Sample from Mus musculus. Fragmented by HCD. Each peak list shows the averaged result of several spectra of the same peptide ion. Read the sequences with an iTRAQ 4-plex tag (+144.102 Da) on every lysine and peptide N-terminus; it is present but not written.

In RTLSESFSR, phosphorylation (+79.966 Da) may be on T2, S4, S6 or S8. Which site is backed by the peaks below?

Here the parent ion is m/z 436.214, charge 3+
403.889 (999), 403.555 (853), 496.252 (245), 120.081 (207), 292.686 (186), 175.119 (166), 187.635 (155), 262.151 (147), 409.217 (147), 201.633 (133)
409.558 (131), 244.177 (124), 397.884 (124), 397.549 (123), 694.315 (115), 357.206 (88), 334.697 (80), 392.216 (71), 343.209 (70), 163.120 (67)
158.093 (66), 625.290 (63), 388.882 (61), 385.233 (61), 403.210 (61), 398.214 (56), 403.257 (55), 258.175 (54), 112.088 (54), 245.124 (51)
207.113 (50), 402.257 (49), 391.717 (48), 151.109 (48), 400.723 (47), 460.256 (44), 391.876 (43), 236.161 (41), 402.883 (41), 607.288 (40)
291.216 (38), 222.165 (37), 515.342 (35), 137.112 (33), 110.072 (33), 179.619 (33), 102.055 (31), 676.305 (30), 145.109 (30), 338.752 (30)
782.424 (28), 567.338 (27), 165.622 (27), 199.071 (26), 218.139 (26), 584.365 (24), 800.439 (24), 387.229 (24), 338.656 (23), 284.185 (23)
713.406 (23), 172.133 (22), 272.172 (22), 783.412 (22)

The modification must be on S4, not on T2, to fit b2++ at 201.633, b3++ at 258.175 and b2 at 402.257. What is seen for y4 at 496.252 and y5 at 625.290 fits S4 and does not fit S6. For y2 at 262.151, y3 at 409.217 and y4 at 496.252, S4 gives a match and placement on S8 gives none. The modified site is S4, giving RTLS[+79.9663]ESFSR.

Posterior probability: 99%
Annotation: 403.889 = prec-H3PO4+++ iso1, 403.555 = prec-H3PO4+++, 496.252 = y4, 120.081 = immonium F, 292.686 = b4-H3PO4++, 175.119 = y1, 262.151 = y2, 409.217 = y3, 201.633 = b2++, 694.315 = y6-H3PO4, 357.206 = b5-H3PO4++, 158.093 = y1-NH3, 625.290 = y5, 385.233 = b2-NH3, 258.175 = b3++, 112.088 = immonium R-NH3, 245.124 = y2-NH3, 402.257 = b2, 151.109 = b1++, 400.723 = b6-H3PO4++, 607.288 = y5-H2O, 515.342 = b3, 102.055 = immonium E, 145.109 = whole tag, 584.365 = b4-H3PO4, 800.439 = b6-H3PO4, 713.406 = b5-H3PO4